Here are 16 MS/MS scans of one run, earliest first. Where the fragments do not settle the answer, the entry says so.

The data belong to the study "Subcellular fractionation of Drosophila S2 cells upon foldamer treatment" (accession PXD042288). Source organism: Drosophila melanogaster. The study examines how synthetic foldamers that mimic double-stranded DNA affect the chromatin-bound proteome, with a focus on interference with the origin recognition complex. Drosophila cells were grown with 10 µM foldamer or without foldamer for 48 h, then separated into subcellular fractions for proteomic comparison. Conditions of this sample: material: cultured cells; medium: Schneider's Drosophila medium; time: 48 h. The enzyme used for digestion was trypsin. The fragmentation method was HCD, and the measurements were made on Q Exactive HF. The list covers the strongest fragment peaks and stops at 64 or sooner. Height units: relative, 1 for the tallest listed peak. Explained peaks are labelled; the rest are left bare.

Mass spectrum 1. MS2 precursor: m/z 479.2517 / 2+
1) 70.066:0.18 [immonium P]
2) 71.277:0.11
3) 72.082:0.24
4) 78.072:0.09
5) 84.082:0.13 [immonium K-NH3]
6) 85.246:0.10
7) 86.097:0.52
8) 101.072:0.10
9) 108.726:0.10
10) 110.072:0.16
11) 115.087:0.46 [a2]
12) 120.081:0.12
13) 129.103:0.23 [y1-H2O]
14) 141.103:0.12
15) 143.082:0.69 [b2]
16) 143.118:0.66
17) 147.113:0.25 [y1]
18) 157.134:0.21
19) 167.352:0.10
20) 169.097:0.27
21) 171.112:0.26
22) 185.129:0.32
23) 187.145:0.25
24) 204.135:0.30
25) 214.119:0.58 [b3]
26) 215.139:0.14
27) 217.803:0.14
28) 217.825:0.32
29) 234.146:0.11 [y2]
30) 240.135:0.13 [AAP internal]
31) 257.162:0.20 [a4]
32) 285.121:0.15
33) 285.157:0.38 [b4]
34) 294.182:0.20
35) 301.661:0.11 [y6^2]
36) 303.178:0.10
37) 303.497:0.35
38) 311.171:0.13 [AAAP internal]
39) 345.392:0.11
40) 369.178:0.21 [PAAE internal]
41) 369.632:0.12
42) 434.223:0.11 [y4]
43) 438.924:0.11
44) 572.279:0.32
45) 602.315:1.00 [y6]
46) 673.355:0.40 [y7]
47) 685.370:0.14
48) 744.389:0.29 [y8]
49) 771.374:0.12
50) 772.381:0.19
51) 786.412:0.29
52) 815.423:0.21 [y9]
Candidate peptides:
  AAAAAPAAESK 99%

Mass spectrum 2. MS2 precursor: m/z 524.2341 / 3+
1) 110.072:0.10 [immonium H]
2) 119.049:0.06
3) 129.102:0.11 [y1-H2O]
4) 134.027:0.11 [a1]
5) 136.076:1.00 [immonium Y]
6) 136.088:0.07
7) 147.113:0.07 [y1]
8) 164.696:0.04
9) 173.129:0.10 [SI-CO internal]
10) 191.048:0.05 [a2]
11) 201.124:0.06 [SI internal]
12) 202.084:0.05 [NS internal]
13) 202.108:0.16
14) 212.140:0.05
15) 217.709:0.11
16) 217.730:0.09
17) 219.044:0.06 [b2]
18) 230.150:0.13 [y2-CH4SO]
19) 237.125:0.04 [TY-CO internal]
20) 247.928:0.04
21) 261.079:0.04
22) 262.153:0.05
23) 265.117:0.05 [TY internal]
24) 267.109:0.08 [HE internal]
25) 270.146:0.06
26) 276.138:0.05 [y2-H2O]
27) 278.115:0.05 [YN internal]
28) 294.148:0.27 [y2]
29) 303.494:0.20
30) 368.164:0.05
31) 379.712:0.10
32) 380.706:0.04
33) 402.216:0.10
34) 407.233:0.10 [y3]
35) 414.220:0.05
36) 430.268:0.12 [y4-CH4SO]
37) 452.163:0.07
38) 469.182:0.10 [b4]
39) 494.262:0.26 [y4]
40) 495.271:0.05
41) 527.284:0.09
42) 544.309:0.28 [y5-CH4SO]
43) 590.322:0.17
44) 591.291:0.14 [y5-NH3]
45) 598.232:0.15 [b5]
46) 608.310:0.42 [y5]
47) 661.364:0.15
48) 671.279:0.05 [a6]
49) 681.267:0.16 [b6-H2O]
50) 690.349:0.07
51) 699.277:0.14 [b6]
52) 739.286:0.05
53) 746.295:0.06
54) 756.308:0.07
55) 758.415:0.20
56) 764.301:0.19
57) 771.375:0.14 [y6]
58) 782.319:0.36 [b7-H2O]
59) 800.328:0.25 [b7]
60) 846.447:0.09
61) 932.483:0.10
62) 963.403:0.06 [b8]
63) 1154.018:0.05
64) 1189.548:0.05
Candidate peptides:
  C[+58.0055]GIHETTYNSIM[+15.9949]K 90%

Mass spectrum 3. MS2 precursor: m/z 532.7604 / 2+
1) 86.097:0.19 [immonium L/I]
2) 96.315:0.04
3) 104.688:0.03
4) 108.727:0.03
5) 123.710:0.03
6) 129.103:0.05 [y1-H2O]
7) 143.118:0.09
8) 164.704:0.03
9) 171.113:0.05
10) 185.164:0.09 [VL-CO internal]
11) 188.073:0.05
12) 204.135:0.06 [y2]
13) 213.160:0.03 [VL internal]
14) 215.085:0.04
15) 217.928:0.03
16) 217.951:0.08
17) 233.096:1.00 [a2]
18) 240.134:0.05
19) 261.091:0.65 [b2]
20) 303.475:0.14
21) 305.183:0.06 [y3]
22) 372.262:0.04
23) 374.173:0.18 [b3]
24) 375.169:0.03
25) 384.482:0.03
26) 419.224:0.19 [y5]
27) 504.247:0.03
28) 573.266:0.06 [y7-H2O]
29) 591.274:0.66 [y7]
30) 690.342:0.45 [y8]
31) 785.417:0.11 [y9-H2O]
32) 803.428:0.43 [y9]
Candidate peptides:
  C[+58.0055]VLVGDGGTGK with an M+1 precursor 90%

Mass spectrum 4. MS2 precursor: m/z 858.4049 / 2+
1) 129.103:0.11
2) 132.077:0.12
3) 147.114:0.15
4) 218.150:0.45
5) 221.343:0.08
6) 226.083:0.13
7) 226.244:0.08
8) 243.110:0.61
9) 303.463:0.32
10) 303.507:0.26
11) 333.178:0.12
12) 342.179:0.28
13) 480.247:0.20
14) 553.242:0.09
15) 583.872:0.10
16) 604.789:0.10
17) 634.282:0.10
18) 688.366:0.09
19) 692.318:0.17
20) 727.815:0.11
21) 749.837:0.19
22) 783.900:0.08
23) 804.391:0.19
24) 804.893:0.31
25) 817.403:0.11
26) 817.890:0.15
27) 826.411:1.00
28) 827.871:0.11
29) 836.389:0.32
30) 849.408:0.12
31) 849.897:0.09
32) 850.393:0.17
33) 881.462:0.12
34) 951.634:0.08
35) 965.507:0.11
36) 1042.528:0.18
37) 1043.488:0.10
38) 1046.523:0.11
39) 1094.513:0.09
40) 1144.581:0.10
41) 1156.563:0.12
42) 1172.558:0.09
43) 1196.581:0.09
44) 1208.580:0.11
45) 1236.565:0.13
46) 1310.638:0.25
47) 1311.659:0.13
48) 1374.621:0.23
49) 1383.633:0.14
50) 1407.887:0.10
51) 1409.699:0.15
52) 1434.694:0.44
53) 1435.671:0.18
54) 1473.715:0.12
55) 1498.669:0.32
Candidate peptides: no confident match

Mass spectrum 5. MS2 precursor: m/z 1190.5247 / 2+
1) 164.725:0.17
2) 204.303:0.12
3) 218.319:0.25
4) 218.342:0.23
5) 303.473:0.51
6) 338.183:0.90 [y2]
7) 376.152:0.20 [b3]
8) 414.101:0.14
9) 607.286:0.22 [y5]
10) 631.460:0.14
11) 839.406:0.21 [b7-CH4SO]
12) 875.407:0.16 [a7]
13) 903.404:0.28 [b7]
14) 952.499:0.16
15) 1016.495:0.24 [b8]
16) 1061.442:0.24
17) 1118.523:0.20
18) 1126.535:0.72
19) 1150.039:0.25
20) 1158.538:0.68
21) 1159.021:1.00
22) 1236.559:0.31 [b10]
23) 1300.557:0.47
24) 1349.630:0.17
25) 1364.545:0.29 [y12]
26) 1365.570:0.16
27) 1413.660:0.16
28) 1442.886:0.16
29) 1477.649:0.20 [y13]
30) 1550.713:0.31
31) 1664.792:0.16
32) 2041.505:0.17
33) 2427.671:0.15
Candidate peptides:
  VEM[+15.9949]IYNHIGM[+31.9898]VYSGMGPDYR 35%
  VEM[+15.9949]IYNHIGMVYSGM[+31.9898]GPDYR 5%

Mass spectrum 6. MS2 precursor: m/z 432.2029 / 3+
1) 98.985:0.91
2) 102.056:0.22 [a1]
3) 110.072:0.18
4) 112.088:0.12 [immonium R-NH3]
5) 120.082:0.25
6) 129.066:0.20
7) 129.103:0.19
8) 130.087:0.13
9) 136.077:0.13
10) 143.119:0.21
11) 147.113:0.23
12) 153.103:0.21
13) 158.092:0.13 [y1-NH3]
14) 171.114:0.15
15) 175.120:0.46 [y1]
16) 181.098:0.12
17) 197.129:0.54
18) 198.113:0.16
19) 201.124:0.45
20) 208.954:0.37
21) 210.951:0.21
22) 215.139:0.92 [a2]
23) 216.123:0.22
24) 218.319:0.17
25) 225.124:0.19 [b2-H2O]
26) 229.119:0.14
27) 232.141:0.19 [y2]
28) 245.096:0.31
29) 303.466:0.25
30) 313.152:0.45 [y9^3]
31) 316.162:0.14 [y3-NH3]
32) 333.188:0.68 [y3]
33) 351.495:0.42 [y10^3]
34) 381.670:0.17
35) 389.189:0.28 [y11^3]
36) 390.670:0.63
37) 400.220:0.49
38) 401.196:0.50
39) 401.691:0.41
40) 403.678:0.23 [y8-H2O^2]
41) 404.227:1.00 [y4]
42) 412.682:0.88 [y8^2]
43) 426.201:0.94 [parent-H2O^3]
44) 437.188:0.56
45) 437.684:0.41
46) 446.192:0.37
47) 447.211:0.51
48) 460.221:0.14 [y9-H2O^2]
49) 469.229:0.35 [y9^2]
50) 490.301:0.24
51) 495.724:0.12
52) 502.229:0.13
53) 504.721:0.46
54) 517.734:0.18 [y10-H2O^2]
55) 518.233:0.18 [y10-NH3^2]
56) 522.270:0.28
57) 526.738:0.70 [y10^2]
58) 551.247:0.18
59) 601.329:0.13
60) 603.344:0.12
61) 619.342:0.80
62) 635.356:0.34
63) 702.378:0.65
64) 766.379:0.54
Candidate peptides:
  EIDIGIPDATGR and a calcium ion in place of two protons (+37.947 Da), position not fixed by the fragments 90%

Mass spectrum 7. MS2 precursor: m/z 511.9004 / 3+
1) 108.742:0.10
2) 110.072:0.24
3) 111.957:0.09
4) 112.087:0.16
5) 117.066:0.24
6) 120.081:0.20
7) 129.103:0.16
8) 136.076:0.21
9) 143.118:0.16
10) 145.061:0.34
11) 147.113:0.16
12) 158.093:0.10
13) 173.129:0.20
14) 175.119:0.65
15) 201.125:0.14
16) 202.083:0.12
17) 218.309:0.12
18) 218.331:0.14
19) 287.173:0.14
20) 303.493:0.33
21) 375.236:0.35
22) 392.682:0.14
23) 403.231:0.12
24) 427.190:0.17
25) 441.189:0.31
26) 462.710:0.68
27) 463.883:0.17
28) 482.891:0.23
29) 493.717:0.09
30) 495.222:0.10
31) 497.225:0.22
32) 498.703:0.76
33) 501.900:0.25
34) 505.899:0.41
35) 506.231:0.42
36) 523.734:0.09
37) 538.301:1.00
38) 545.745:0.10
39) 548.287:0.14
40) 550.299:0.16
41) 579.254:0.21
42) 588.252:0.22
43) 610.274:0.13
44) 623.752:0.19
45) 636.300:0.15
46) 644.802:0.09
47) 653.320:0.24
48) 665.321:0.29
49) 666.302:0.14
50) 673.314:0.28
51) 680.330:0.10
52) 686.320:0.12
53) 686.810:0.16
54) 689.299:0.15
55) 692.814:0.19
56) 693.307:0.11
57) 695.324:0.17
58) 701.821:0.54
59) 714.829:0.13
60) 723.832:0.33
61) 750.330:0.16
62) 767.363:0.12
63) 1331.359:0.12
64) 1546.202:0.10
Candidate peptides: none found

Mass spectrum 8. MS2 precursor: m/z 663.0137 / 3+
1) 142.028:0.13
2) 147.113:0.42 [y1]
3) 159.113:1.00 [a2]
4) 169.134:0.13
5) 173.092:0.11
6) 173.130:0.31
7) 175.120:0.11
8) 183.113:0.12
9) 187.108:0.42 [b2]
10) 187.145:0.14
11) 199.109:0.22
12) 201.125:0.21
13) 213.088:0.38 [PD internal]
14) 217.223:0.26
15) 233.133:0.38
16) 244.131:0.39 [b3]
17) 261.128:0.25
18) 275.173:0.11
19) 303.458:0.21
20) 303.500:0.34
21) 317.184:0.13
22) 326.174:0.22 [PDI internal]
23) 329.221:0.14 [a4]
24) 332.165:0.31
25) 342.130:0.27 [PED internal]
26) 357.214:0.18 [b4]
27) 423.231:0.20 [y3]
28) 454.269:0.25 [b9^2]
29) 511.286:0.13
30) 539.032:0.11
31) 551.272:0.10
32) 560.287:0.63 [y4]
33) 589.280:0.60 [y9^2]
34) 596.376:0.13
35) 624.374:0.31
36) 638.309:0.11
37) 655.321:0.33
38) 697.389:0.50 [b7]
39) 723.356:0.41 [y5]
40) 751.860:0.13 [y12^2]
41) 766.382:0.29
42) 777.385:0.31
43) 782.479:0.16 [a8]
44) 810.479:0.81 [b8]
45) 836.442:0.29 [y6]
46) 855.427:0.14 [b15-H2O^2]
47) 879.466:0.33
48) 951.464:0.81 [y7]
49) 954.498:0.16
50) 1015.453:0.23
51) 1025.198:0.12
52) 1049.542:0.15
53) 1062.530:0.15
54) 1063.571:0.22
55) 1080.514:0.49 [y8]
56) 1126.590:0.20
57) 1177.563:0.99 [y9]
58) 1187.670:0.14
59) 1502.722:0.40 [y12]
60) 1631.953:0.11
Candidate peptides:
  SVGLKPDIPEDLYHM[+31.9898]IK 90%

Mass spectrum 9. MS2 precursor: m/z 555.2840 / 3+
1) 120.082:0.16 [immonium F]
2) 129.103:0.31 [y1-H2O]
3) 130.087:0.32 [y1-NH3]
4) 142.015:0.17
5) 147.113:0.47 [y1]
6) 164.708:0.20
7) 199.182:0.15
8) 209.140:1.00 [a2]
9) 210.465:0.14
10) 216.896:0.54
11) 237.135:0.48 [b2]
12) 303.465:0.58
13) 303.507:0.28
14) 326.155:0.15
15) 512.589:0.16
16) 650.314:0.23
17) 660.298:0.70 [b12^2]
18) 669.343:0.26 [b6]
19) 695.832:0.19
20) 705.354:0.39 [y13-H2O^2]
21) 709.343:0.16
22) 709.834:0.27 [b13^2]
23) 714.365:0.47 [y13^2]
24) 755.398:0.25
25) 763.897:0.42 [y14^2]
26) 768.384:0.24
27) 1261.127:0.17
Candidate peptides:
  HVVFGEVVEGLDVVK with a calcium ion in place of two protons (+37.947 Da) (unlocalised) 40%

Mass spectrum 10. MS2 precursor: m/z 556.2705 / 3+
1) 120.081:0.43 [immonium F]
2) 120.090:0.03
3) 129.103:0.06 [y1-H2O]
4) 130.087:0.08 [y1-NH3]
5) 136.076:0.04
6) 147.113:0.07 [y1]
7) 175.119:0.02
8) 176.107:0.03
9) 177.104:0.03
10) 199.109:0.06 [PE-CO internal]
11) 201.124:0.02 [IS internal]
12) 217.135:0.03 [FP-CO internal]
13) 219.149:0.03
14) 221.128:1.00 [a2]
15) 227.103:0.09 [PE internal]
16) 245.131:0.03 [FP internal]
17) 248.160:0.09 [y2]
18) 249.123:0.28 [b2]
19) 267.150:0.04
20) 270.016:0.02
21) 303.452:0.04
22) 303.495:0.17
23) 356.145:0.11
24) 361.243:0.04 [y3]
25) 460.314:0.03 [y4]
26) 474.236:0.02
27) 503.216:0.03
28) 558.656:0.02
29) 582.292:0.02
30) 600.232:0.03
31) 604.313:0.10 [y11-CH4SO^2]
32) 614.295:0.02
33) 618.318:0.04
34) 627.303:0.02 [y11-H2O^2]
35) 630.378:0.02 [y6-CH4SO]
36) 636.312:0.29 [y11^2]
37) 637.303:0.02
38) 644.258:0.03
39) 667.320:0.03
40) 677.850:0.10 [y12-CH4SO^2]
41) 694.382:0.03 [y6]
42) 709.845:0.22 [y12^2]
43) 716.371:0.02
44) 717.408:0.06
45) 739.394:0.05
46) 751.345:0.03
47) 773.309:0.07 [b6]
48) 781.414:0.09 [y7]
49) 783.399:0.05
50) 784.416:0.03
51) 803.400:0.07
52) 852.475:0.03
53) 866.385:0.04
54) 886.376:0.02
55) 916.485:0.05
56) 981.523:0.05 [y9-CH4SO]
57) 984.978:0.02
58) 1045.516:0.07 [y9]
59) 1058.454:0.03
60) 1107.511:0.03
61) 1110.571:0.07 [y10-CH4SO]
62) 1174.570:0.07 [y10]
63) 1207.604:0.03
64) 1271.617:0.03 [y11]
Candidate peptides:
  TFFPEEISSM[+15.9949]VLTK + a sodium ion in place of a proton (+21.982 Da) (site open) 90%

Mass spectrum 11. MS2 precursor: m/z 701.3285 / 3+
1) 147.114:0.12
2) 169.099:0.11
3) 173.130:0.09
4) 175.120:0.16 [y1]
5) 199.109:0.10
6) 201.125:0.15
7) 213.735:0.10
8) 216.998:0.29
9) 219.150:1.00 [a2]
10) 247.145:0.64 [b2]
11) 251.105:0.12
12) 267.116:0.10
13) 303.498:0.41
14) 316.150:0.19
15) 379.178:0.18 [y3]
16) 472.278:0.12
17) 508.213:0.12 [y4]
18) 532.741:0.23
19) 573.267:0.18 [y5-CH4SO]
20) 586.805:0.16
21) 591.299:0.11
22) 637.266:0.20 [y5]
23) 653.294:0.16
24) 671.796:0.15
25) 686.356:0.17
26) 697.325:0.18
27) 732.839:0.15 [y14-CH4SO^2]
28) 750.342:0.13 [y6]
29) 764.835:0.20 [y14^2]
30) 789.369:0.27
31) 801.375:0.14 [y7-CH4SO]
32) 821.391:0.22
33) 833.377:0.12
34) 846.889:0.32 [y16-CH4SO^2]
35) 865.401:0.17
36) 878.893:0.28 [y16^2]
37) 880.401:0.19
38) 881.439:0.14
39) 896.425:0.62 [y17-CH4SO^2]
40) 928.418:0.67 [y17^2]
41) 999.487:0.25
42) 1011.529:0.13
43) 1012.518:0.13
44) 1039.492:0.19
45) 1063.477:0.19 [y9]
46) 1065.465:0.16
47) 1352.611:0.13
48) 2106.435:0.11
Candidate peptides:
  FVVDLADSVAPTDIEEGM[+15.9949]R, carrying a sodium ion in place of a proton (+21.982 Da) at an undetermined site 90%

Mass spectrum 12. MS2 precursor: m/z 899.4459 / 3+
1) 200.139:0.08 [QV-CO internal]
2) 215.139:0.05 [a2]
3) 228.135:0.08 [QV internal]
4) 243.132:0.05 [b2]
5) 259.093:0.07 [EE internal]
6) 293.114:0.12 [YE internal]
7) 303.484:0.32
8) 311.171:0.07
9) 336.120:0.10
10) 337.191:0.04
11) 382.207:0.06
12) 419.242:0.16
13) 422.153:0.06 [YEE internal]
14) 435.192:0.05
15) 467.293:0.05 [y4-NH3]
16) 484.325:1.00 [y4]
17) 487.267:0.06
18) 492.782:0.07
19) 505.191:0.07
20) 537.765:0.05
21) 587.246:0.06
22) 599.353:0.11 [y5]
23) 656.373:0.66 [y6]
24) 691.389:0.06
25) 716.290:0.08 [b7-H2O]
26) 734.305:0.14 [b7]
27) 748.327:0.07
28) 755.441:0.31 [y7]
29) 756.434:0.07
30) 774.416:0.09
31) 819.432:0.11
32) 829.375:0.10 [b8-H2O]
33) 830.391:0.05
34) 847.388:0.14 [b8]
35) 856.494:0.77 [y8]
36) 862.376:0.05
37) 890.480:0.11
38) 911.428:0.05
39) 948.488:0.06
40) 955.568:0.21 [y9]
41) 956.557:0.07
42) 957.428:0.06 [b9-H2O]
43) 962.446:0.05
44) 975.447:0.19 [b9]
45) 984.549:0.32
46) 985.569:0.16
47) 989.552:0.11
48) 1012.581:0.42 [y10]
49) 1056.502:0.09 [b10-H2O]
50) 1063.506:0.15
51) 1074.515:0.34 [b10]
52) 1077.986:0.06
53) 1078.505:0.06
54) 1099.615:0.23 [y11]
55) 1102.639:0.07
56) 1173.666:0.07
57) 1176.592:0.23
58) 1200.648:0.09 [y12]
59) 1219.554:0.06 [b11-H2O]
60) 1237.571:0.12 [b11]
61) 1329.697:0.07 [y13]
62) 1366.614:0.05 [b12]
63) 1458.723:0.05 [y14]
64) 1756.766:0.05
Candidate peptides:
  LEGDM[+15.9949]ATIQVYEETSGVTVGDPVLR with an M+1 precursor 99%

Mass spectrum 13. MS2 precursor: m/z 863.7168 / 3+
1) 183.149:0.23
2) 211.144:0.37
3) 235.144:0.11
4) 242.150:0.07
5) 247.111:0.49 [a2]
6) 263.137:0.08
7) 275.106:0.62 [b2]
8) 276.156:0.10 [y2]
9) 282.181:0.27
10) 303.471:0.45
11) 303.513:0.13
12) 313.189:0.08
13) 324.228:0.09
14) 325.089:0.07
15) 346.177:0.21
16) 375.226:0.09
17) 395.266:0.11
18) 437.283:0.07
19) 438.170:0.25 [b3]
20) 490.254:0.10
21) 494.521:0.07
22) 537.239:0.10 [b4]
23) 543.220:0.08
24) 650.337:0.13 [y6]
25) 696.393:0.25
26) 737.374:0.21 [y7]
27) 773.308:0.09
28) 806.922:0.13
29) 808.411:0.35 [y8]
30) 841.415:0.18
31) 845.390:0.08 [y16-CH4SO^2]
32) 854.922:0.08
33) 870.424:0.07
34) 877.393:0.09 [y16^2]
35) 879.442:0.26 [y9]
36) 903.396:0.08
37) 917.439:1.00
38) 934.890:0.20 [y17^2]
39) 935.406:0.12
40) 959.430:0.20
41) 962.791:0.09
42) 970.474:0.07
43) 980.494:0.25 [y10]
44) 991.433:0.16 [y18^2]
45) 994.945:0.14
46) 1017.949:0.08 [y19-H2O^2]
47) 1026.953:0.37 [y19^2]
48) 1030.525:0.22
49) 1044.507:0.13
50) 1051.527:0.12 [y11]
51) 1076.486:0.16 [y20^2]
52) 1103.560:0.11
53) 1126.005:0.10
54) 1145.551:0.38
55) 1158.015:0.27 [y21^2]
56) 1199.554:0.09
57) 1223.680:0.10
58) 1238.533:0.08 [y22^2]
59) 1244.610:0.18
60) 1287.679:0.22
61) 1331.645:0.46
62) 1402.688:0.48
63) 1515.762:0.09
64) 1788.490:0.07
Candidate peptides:
  LC[+58.0055]YVALDFEQEM[+15.9949]ATAASSSSLEK and a sodium ion in place of a proton (+21.982 Da), position not fixed by the fragments 40%

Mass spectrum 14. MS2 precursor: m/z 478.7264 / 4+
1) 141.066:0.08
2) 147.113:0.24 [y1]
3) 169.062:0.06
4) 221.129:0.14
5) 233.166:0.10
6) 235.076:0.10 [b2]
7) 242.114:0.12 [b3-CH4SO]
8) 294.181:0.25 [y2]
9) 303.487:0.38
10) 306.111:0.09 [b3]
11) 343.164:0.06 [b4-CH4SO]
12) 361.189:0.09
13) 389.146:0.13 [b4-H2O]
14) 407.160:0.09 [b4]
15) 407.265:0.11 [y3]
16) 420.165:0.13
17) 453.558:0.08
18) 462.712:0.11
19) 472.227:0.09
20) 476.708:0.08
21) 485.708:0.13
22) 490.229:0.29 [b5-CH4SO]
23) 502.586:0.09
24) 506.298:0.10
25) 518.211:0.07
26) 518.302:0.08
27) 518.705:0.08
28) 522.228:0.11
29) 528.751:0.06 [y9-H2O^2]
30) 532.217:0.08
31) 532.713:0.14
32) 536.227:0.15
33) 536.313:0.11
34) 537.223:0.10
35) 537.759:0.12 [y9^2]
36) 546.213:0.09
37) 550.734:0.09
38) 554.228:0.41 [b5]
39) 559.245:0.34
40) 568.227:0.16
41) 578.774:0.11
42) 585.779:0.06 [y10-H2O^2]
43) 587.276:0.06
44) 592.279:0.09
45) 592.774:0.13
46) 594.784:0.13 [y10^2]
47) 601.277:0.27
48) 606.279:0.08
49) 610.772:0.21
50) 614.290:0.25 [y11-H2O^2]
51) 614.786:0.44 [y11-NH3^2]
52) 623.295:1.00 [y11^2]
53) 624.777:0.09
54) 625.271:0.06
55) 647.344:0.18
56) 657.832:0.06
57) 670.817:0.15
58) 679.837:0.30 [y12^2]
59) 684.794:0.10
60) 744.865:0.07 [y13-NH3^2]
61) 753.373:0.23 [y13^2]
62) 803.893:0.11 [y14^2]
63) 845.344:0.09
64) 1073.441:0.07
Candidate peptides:
  M[+15.9949]SATFIGNSTAIQELFK with a calcium ion in place of two protons (+37.947 Da); the site is not settled 55%
  M[+15.9949]SATFIGNSTAIQEIFK with a calcium ion in place of two protons (+37.947 Da); the site is not settled 30%

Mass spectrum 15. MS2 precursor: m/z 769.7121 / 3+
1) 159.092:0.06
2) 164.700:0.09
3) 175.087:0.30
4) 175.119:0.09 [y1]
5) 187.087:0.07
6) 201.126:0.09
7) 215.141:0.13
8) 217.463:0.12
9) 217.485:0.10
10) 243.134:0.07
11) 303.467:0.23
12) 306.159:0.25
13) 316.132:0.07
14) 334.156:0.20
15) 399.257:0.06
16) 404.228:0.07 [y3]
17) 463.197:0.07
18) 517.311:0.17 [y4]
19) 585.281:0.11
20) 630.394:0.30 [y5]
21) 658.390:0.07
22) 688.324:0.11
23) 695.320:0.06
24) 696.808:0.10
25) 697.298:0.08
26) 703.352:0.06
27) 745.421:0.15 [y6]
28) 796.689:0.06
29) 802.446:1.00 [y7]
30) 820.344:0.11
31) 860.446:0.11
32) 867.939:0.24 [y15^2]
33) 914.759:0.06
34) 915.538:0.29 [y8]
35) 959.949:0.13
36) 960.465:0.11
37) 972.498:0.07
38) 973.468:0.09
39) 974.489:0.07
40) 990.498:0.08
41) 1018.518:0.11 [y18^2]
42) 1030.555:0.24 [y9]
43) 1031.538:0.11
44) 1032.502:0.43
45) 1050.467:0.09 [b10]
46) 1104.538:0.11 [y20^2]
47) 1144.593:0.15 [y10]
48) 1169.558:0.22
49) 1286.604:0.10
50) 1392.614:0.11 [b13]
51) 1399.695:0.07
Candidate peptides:
  VGDGPFPTEQLNDIGDLLQTR with a sodium ion in place of a proton (+21.982 Da); the site is not settled 90%

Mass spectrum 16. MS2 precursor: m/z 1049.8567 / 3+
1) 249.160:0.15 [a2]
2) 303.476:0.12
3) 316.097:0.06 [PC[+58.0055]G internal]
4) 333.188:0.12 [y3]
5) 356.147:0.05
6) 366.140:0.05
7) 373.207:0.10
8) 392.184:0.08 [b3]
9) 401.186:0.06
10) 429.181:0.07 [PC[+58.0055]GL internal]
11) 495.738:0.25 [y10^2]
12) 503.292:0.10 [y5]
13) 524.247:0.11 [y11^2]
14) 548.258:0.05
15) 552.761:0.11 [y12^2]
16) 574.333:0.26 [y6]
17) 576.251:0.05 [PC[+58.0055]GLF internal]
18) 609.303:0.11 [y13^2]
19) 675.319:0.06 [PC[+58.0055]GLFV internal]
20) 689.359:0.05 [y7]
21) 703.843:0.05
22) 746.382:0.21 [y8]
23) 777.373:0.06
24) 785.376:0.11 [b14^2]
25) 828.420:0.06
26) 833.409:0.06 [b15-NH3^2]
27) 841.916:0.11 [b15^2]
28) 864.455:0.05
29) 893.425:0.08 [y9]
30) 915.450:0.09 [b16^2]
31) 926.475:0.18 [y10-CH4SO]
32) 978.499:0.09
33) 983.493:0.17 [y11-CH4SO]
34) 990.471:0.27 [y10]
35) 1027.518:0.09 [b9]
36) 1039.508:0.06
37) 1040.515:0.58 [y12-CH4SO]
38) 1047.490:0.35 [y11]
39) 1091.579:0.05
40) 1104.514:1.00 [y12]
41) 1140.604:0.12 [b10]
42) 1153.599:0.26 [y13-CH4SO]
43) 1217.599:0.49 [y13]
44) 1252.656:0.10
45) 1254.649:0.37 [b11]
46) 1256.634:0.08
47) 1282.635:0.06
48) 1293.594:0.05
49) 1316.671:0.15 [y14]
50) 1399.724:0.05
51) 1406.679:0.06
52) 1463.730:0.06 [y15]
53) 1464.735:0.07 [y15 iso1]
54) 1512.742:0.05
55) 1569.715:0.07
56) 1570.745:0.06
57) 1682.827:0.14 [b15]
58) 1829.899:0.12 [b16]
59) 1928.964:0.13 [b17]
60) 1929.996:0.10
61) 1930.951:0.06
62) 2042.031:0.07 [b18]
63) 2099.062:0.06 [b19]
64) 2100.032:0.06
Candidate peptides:
  YIDANTIVHINPC[+58.0055]GLFVIGGPM[+15.9949]GDAGLTGR with an M+2 precursor 90%